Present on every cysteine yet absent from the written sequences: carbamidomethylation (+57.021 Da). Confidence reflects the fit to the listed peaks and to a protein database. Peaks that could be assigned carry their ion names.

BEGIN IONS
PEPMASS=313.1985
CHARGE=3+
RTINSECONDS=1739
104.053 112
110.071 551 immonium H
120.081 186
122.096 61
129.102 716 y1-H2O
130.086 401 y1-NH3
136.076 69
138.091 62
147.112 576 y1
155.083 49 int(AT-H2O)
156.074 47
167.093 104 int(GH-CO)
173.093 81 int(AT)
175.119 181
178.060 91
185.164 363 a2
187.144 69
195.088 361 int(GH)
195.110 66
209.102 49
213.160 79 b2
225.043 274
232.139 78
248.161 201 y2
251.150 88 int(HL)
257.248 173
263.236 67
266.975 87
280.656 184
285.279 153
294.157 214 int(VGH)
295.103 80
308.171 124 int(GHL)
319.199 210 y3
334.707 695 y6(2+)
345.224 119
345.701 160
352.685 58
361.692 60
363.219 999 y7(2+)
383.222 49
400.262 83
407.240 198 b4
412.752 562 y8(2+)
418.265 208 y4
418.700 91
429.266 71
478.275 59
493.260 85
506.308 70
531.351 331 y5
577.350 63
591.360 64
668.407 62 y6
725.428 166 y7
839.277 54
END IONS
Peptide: IVGHLVATK
Reliability: confident
Other possibilities: none
Modified residues: none; Formula: C43H76N12O11; Calculated mass: 936.5757 Da; Precursor error: -2.1 ppm; Bonds covered: 8 of 8; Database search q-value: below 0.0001; Protein match: Neuroblastoma-amplified sequence isoform X1 (Nbas, A0A9J7G9A5); Residues: 2301-2309; Protein's organism: Cricetulus griseus; Residues whose order the peaks leave open: none

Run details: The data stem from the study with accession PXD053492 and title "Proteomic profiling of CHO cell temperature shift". The sample is from Cricetulus griseus. Experimental condition: strain: CHO-K1 (monoclonal antibody producing); material: cells; medium: SFM-II; treatment: 37 °C (no shift). Enzyme used for proteolysis: trypsin. Acquisition: HCD on Orbitrap Eclipse.